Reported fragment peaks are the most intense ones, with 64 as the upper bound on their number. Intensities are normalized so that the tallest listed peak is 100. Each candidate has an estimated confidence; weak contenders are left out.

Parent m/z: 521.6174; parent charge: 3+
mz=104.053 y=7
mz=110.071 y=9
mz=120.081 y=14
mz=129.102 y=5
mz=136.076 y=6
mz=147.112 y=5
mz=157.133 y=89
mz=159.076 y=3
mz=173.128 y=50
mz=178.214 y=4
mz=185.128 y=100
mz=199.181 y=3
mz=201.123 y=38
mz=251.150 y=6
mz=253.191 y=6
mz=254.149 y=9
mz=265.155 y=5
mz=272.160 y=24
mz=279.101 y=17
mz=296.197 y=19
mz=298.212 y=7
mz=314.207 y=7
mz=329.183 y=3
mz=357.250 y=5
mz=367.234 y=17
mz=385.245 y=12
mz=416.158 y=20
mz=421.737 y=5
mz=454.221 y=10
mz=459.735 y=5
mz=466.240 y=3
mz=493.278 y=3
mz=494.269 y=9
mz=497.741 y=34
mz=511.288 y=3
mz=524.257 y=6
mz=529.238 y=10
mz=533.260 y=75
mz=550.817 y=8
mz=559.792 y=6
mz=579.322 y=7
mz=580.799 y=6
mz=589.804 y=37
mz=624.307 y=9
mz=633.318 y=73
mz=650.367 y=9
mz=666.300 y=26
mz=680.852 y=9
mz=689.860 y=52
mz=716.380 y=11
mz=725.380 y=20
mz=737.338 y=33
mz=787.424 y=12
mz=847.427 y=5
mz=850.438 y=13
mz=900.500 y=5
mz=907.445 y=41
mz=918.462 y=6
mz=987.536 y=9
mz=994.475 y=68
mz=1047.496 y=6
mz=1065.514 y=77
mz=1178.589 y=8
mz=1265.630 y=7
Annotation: 279.101 [y2]; 416.158 [y3]; 529.238 [y4]; 666.300 [y5]; 737.338 [y6]; 907.445 [y8]; 454.221 [y8²⁺]; 994.475 [y9]; 497.741 [y9²⁺]; 1065.514 [y10]; 533.260 [y10²⁺]; 1178.589 [y11]; 589.804 [y11²⁺]; 1265.630 [y12]; 633.318 [y12²⁺]; 689.860 [y13²⁺]; 725.380 [y14²⁺]; 185.128 [b2]; 298.212 [b3]; 385.245 [b4]; 1047.496 [y10-H2O]; 524.257 [y10-H2O²⁺]; 580.799 [y11-H2O²⁺]; 624.307 [y12-H2O²⁺]; 680.852 [y13-H2O²⁺]; 716.380 [y14-H2O²⁺]; 367.234 [b4-H2O]; 157.133 [a2]; 357.250 [a4]; 159.076 [int(AS)]; 173.128 [int(LS-CO)]; 201.123 [int(LS)]; 251.150 [int(HL)]; 254.149 [int(ALS-H2O)]; 272.160 [int(ALS)]; 296.197 [int(LSI-H2O)]; 314.207 [int(LSI)]; 329.183 [int(IASG)]; 104.053 [M immonium]; 110.071 [H immonium]
Call: LALSIASGLAHLHME [firm]
Mods: none
Elemental formula: C69H115N19O20S
Precursor error: +1.1 ppm
Backbone bonds with an ion: 12 of 14
Termini: one end was not made by the enzyme
Stretches of unproven order: G8-L9, M14-E15

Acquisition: The sample: run type: standard; material: synthetic tryptic peptide pool. Measured on Orbitrap Fusion ETD (HCD). Sample: chemically synthesised peptides.